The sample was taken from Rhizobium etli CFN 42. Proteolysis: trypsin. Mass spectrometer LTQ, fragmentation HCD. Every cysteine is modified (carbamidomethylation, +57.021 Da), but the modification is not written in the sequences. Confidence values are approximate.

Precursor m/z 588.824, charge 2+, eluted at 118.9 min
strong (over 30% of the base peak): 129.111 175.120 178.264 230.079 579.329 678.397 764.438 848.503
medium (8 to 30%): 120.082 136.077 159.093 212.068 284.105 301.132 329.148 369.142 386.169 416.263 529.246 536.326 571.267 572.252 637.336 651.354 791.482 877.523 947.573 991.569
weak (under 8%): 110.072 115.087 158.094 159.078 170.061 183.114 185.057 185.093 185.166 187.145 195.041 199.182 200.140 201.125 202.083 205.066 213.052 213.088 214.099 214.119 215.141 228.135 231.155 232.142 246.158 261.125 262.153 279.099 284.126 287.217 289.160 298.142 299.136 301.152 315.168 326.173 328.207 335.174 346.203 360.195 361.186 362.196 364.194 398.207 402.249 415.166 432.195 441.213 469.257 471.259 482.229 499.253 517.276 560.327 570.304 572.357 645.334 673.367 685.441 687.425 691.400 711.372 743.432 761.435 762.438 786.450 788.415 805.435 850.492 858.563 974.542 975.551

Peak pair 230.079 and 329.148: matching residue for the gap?
That is a gap of 99.069, so it matches valine (V) (residue mass 99.068).

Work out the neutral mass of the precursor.
The calculation (m/z − 1.00728) × 2 returns 1175.633 Da.

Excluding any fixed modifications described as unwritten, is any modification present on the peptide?
Modifications to report: none.

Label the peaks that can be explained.
175.120 (y1), 246.158 (y2), 416.263 (y4), 579.329 (y5), 678.397 (y6), 791.482 (y7), 848.503 (y8), 947.573 (y9), 230.079 (b2), 329.148 (b3), 386.169 (b4), 499.253 (b5), 158.094 (y1-17), 212.068 (b2-18), 213.052 (b2-17), 369.142 (b4-17), 482.229 (b5-17), 202.083 (a2), 301.152 (a3), 471.259 (a5), 214.119 (internal NV), 136.077 (imm Y)

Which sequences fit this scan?
DNVGIVYGLAR
Match probability: 99%
Competing matches: none in contention